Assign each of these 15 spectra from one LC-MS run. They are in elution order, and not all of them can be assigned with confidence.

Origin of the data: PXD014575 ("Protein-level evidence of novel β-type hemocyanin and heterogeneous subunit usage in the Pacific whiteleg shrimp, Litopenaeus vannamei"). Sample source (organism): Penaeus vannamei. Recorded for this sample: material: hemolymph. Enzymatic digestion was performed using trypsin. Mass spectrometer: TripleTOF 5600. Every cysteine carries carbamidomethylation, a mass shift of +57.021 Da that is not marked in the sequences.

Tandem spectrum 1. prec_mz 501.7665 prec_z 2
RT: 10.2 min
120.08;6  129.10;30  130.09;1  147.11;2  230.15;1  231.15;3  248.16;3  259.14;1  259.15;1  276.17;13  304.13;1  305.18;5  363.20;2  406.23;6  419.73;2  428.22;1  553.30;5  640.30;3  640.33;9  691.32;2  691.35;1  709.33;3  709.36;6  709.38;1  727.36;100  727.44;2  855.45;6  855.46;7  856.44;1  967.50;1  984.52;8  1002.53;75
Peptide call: FKSSFTGTK (confident)
Modifications: none
Precursor error: +0.3 ppm
Observed mass: 1001.518 Da
Interpreted peaks:
y7+	727.36
p+	1002.53
y1-H2O+	129.10
b2+	276.17
y6+	640.33
y4+	406.23
F immonium	120.08
y8+	855.45
y7-H2O+	709.36
y3+	305.18
y5+	553.30
y2+	248.16
y1+	147.11
b3+	363.20
b2-NH3+	259.14
y1-NH3+	130.09
y2-H2O+	230.15

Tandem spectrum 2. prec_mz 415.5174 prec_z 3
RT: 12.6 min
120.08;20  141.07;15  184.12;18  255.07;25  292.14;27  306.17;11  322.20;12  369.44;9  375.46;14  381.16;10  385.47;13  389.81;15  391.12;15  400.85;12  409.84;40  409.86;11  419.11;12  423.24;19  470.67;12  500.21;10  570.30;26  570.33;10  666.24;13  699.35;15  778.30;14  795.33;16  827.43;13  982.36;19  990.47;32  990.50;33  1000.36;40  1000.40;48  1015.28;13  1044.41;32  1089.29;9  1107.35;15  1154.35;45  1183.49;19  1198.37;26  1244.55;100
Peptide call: no peptide assigned
Observed mass: 1243.530 Da

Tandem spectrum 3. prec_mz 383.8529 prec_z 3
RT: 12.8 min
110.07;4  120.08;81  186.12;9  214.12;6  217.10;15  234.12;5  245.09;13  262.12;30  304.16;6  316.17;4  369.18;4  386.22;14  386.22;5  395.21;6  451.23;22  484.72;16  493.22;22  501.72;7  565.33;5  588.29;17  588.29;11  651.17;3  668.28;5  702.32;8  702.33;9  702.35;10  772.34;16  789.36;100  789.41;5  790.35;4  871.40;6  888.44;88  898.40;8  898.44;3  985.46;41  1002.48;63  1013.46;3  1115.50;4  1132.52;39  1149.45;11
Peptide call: FNVSNHFER (confident)
Modifications: none
Precursor error: +0.5 ppm
Observed mass: 1148.537 Da
Interpreted peaks:
y6+	789.36
y7+	888.44
F immonium	120.08
y8+	1002.48
y8-NH3+	985.46
b2+	262.12
y3+	451.23
y6-NH3+	772.34
b2-NH3+	245.09
y4+	588.29
y5+	702.33
y2+	304.16
y7-NH3+	871.40
a2+	234.12
H immonium	110.07

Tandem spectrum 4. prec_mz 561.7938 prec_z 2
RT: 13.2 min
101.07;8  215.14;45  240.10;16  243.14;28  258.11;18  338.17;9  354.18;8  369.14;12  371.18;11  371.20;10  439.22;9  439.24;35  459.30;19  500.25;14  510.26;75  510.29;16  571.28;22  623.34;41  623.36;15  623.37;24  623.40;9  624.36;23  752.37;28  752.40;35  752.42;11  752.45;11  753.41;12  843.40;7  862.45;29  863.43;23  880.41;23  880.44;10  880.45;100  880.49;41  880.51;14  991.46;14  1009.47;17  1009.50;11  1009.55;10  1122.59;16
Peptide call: LEQEIATYR (fairly confident)
Modifications: none
Precursor error: +1.2 ppm
Observed mass: 1121.573 Da
Interpreted peaks:
y7+	880.45
y4+	510.26
a2+	215.14
y3+	439.24
y6+	752.40
y7-H2O+	862.45
b2+	243.14
y7-NH3+	863.43
internal EQ	258.11
p+	1122.59
internal EQ-H2O	240.10
y5+	623.36
b4+	500.25
y8+	1009.50
b3+	371.20
Q immonium	101.07

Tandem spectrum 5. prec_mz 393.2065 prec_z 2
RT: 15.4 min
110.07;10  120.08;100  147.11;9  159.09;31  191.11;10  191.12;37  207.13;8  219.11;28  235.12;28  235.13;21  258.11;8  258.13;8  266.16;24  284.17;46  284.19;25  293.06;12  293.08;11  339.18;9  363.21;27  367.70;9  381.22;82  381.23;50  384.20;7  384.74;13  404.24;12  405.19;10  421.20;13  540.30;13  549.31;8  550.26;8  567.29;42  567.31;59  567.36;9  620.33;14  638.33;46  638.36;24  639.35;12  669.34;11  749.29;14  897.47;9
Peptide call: unidentified
Observed mass: 784.398 Da

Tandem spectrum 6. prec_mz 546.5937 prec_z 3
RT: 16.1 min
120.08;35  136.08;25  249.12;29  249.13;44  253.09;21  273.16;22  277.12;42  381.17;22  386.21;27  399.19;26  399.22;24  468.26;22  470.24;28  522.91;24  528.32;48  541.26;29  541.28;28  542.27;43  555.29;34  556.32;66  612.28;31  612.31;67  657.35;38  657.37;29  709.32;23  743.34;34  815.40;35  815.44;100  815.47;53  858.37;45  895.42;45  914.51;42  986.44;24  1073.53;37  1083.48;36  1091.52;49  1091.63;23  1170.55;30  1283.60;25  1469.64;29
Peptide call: APWLSPQDMAAAHDK (confident)
Modifications: none
Precursor error: -4.6 ppm
Observed mass: 1636.759 Da
Interpreted peaks:
y6+	612.31
y8+	858.37
b8+	895.42
y10+	1083.48
b5+	555.29
y7+	743.34
y4+	470.24
y5+	541.28
y3+	399.19
y12+	1283.60
y9+	986.44
b4+	468.26

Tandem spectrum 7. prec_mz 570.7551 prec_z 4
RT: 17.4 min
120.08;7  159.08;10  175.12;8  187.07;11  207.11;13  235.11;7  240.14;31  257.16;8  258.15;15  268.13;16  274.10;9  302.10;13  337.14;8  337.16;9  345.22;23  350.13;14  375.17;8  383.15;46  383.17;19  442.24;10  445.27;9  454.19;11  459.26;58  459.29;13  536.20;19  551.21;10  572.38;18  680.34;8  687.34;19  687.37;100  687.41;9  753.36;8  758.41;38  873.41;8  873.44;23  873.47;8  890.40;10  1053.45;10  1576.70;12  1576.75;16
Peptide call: ADSFDPAADLSHYSDGGEAVQK (fairly confident)
Modifications: none
Precursor error: -2.9 ppm
Observed mass: 2278.991 Da
Interpreted peaks:
y13-NH3++	687.34
b5+	536.20
y15+	1576.75
y2-NH3+	258.15
b2+	187.07
a2+	159.08
y4+	445.27
b3+	274.10
y9-NH3+	873.41
y14++	753.36
y2-H2O+	257.16
F immonium	120.08

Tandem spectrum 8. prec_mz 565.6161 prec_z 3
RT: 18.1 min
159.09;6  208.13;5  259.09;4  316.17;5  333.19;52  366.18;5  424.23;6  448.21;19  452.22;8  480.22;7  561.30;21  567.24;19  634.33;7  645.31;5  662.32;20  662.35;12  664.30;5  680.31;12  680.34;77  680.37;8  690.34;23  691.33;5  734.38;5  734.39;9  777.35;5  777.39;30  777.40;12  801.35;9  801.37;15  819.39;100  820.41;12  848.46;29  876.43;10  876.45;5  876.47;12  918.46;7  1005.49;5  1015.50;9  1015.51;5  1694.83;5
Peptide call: LSNHLDPVEELDWK (confident)
Modifications: none
Precursor error: -2.8 ppm
Taxon: Penaeus vannamei
Observed mass: 1693.826 Da
Interpreted peaks:
y6+	819.39
b6+	680.34
y2+	333.19
b7+	777.39
a8+	848.46
y5+	690.34
y4+	561.30
b6-H2O+	662.32
y3+	448.21
y6-H2O+	801.37
b4+	452.22
y7+	918.46
internal NHLD	480.22
a4+	424.23
W immonium	159.09
y2-NH3+	316.17
y8+	1015.51
b9+	1005.49
b8+	876.45
p+	1694.83
internal HLD	366.18
internal EE	259.09

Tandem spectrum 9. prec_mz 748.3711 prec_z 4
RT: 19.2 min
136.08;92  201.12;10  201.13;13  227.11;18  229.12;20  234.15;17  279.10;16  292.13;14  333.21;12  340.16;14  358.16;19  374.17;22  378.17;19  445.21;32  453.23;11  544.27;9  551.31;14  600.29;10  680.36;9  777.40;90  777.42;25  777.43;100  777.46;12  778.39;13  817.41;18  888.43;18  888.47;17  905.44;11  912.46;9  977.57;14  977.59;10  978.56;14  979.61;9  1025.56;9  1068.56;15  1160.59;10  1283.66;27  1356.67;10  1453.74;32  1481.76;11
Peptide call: EVEIENTKPGSVVVYDYYQPEFAVSK (fairly confident)
Modifications: none
Precursor error: -1.5 ppm
Observed mass: 2989.455 Da
Interpreted peaks:
Y immonium	136.08
internal PEFA	445.21
b12+	1283.66
y7+	777.42
internal PEF	374.17
b2+	229.12
b3+	358.16
internal VYD	378.17
y8-NH3+	888.43
y2+	234.15
y9+	1068.56
b3-H2O+	340.16
y5+	551.31
y3+	333.21
y8++	453.23
b14+	1481.76
b5+	600.29
y6+	680.36

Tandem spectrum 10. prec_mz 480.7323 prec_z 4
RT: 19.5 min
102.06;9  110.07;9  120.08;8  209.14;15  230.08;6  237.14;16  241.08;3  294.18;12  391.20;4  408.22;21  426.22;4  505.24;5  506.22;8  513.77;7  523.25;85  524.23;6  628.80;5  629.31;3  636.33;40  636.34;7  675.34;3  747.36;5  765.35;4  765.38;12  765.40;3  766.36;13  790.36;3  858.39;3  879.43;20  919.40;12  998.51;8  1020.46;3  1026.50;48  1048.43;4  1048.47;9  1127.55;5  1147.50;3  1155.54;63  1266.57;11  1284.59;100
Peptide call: HVEDERLFEELDNFK (confident)
Modifications: none
Precursor error: -3.1 ppm
Taxon: Penaeus vannamei
Observed mass: 1918.900 Da
Interpreted peaks:
b10+	1284.59
y4+	523.25
b9+	1155.54
b8+	1026.50
y3+	408.22
b7+	879.43
b2+	237.14
a2+	209.14
b6+	766.36
y2+	294.18
y6+	765.38
b10-H2O+	1266.57
H immonium	110.07
F immonium	120.08
a8+	998.51
y4-NH3+	506.22
y5+	636.34
a9+	1127.55
y6-H2O+	747.36
y4-H2O+	505.24
y3-NH3+	391.20

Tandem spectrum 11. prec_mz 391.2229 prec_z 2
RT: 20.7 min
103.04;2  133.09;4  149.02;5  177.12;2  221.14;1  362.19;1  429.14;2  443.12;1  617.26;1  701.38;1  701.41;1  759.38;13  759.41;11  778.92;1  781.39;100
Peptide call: not identified
Observed mass: 780.431 Da

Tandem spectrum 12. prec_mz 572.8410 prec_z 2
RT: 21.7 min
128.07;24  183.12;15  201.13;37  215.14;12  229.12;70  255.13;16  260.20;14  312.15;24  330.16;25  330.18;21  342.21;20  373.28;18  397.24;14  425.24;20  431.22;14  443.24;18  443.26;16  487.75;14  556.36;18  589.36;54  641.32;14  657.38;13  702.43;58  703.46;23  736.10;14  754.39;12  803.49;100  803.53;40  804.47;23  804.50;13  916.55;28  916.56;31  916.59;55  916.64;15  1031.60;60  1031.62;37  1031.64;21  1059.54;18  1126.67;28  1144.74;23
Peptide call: IDLTISELLK (confident)
Modifications: none
Precursor error: -6.7 ppm
Taxon: Penaeus vannamei
Observed mass: 1143.667 Da
Interpreted peaks:
y7+	803.49
b2+	229.12
y9+	1031.60
y6+	702.43
y5+	589.36
a2+	201.13
y8+	916.56
b3+	342.21
b4-H2O+	425.24
y3+	373.28
b4+	443.26
internal TISE	431.22
y2+	260.20
internal LT	215.14
b7-H2O+	754.39

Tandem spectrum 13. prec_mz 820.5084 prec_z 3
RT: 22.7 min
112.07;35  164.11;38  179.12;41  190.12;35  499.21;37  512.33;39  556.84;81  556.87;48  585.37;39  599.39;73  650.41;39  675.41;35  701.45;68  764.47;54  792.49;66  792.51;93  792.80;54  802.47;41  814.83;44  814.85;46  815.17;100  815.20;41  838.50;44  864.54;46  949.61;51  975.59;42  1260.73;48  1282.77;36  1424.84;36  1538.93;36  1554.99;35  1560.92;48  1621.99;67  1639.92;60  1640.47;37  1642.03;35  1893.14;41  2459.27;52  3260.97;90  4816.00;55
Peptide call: no reliable match
Observed mass: 2458.503 Da

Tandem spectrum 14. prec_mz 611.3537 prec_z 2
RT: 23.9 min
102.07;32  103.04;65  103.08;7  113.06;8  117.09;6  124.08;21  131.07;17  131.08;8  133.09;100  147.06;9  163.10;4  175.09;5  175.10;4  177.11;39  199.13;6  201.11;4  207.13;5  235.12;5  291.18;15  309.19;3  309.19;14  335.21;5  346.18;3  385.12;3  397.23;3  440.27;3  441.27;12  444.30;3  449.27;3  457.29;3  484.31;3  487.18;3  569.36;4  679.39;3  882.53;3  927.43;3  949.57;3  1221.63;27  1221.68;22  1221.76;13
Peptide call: none found
Observed mass: 1220.693 Da

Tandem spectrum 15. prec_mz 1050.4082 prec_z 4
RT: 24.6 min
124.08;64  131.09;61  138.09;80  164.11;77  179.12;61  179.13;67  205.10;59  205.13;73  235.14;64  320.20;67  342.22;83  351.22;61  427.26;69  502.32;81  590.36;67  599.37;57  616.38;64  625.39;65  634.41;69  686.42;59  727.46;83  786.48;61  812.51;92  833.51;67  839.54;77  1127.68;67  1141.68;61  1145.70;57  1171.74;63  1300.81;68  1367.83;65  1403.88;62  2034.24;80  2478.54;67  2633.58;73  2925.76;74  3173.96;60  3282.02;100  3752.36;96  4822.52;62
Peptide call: no peptide assigned
Observed mass: 4197.604 Da